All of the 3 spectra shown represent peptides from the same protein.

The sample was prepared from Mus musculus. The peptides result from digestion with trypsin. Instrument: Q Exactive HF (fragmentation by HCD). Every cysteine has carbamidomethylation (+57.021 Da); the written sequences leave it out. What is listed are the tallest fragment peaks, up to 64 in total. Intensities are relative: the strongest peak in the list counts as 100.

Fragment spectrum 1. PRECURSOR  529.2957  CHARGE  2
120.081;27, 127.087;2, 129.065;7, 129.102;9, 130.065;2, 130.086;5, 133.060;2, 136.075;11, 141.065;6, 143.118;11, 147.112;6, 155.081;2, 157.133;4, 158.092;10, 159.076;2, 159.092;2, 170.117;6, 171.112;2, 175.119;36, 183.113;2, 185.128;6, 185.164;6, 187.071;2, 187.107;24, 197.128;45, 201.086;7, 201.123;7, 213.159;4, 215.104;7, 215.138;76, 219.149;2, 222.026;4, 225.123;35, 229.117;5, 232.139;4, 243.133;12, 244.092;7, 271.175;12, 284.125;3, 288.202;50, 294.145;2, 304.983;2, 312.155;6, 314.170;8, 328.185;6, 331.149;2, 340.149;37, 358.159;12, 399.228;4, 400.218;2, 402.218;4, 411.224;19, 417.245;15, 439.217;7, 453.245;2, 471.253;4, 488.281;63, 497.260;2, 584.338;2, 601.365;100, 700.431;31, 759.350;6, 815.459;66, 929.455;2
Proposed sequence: ELDVLAELR (confident)
Explained peaks: y1 = 175.119 | y2 = 288.202 | y3 = 417.245 | y4 = 488.281 | y5 = 601.365 | y6 = 700.431 | y7 = 815.459 | b2 = 243.133 | b3 = 358.159 | y1-NH3 = 158.092 | y2-NH3 = 271.175 | y3-NH3 = 400.218 | y4-NH3 = 471.253 | y5-NH3 = 584.338 | b2-H2O = 225.123 | b3-H2O = 340.149 | b4-H2O = 439.217 | a2 = 215.138 | int(LA-CO) = 157.133 | int(LA) = 185.128 | int(VL-CO) = 185.164 | int(DV-CO) = 187.107 | int(AE) = 201.086 | int(LD-CO) = 201.123 | int(VL) = 213.159 | int(DV) = 215.104 | int(LD) = 229.117 | int(LAE) = 314.170 | int(LDV) = 328.185

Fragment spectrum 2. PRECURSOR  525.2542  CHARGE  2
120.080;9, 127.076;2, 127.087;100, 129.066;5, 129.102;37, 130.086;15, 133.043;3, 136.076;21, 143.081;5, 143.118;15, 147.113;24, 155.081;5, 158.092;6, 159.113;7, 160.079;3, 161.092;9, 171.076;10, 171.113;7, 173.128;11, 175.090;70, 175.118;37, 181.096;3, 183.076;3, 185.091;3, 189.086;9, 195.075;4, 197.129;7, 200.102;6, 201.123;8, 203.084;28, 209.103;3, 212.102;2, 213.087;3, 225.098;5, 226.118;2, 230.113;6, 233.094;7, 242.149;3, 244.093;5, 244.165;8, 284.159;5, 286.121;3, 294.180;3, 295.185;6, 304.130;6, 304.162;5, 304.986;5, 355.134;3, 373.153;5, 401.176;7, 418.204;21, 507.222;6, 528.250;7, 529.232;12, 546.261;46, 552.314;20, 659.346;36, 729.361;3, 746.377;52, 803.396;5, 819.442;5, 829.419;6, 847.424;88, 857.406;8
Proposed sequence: AMTSLQNER (confident)
Explained peaks: y1 = 175.118 | y2 = 304.162 | y3 = 418.204 | y4 = 546.261 | y5 = 659.346 | y6 = 746.377 | y7 = 847.424 | b2 = 203.084 | b3 = 304.130 | y1-NH3 = 158.092 | y3-NH3 = 401.176 | y4-H2O = 528.250 | y4-NH3 = 529.232 | y7-H2O = 829.419 | b3-H2O = 286.121 | b4-H2O = 373.153 | a2 = 175.090 | int(TS-CO) = 161.092 | int(TS-H2O) = 171.076 | int(SL-CO) = 173.128 | int(TS) = 189.086 | int(SL) = 201.123 | int(MT) = 233.094 | int(LQ) = 242.149 | int(NE) = 244.093

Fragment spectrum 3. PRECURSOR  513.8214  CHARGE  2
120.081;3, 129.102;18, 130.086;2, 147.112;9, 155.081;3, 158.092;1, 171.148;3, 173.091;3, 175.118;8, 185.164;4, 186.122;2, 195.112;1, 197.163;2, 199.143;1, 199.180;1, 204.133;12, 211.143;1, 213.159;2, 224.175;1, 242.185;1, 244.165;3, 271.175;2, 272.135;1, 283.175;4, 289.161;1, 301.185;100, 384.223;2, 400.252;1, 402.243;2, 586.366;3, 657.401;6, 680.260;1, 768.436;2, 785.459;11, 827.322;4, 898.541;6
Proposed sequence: KLQAALINR (confident)
Explained peaks: y1 = 175.118 | y2 = 289.161 | y3 = 402.243 | y5 = 586.366 | y6 = 657.401 | y7 = 785.459 | y8 = 898.541 | b2 = 242.185 | y1-NH3 = 158.092 | y2-NH3 = 272.135 | y7-NH3 = 768.436 | b2-H2O = 224.175

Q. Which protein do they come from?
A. Golgb1 protein (Golgb1, B2RWW2).